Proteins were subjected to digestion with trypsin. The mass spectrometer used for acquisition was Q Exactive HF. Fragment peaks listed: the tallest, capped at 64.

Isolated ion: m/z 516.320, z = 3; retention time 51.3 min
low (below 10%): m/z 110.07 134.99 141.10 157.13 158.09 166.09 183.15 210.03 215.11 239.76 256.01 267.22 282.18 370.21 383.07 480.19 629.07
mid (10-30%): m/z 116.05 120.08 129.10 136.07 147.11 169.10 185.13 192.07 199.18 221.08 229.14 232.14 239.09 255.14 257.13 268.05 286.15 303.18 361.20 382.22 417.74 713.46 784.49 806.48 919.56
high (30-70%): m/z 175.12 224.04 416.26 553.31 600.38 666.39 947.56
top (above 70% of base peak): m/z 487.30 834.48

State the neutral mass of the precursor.
1545.938 Da [(m/z − 1.00728) × 3].

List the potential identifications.
ALRPDIPALIALAGR [very strong, 99%]

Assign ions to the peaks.
487.30 → y5
834.48 → b8
600.38 → y6
416.26 → y4
666.39 → b6
947.56 → b9
553.31 → b5
175.12 → y1
303.18 → y3
713.46 → y7
806.48 → a8
382.22 → b7^2
169.10 → int(PA)
232.14 → y2
185.13 → b2
417.74 → b8^2
286.15 → y3-17
215.11 → y2-17
158.09 → y1-17
157.13 → a2
282.18 → int(IPA)
141.10 → int(PA-28)

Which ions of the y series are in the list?
y1, y2, y3, y4, y5, y6 and y7.